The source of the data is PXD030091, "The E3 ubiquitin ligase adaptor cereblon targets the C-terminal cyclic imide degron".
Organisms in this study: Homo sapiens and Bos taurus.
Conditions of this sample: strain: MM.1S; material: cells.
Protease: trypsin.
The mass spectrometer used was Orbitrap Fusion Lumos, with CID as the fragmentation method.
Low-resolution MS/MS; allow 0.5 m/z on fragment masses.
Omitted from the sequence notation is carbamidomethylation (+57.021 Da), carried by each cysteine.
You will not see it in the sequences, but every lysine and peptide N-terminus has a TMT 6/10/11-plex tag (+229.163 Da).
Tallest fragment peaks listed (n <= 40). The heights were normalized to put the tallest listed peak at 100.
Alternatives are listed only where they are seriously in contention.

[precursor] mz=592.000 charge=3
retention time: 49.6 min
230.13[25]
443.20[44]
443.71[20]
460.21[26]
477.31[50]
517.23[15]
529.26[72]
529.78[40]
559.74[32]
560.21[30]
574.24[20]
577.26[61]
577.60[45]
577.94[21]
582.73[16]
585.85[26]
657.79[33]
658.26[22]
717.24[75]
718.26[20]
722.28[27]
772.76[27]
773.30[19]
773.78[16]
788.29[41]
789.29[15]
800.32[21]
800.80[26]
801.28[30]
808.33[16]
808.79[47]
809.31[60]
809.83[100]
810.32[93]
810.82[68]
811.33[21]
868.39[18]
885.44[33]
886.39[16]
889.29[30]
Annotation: {"885.44": "y(6)", "443.20": "y(6)²⁺", "529.26": "y(8)²⁺ +AT", "657.79": "y(11)²⁺ +GAE", "722.28": "y(12)²⁺ +E", "460.21": "b(2) +TE", "517.23": "b(3) +G", "717.24": "b(5) +AE", "889.29": "b(7) +AT", "800.80": "b(12)²⁺", "868.39": "y(6)-NH3", "560.21": "a(4)", "788.29": "b(6) or y(5)", "585.85": "precursor-H2O³⁺", "718.26": "b(5) M+1", "886.39": "y(6) M+1"}
Ranking:
#1 TEGAEATPGAQKR [99%]
Mods: only the fixed ones; Theoretical neutral mass: 1772.9787 Da; Cleavages seen: 6 of 12; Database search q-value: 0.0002; Source protein: Gamma-interferon-inducible protein 16 (IFI16, Q16666); Position in protein: 117-129; Organism: Homo sapiens; Observed mass: 1772.978 Da; Residues whose order the peaks leave open: A4-E5, A6-T7, P8-K12